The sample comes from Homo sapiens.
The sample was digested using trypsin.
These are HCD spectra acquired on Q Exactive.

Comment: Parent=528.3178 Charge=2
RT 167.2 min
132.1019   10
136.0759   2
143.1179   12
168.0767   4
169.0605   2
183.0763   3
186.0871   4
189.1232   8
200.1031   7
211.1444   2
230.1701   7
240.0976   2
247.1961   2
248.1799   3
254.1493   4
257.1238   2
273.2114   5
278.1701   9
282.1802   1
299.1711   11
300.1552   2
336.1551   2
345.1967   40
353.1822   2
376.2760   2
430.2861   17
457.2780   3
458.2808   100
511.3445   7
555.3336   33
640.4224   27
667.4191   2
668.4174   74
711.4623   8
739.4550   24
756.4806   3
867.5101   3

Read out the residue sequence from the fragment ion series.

The precursor is at m/z 528.3178, its charge is 2+, and its neutral mass is 1054.621 Da.

Start at 1.007 (a proton) and follow the b series from the N-terminus:
b1 345.1967: +344.1894 = D with the terminal +229.16
b2 458.2808: +113.0841 = L/I
b3 555.3336: +97.0528 = P
b4 668.4174: +113.0838 = L/I
b5 739.4550: +71.0376 = A
b6 867.5101: +128.0551 = Q
What is left from the last b ion to MH+ less water: 170.11 = a mass that would fit A + V, or G + L/I

Together the steps give [TMT6plex]-DLPLAQ[170.11], with each open stretch written as its mass. Leu and Ile weigh the same, so both are written L.

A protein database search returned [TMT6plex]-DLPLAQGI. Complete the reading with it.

170.11 Da is GI, whose residues add up to 170.106.
Peptide mass: 1054.623 Da (calculated).

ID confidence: confident
Assigned peaks: 458.28: b2 | 668.42: b4 | 345.20: b1 | 555.33: b3 | 640.42: a4 | 739.46: b5 | 430.29: a2 | 299.17: y3-H2O | 132.10: y1 | 711.46: a5 | 189.12: y2 | 200.10: internal AQ | 230.17: cleaved tag | 186.09: internal QG | 867.51: b6 | 257.12: internal AQG | 300.16: y3-NH3 | 211.14: internal LP | 282.18: internal PLA